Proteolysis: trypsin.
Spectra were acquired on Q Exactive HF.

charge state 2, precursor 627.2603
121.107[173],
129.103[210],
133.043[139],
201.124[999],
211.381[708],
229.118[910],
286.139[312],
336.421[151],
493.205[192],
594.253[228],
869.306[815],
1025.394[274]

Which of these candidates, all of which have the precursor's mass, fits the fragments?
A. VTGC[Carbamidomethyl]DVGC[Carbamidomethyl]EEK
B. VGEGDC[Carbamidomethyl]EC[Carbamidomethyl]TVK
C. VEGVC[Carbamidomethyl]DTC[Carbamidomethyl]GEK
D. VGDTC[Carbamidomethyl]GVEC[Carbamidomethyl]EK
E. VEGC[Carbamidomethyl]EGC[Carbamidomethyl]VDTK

VEGVC[Carbamidomethyl]DTC[Carbamidomethyl]GEK, choice C.

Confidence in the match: very high
Ions assigned:
493.205 y4
594.253 y5
869.306 y7
1025.394 y9
229.118 b2
286.139 b3
129.103 y1-H2O
201.124 a2
133.043 immonium C(cam)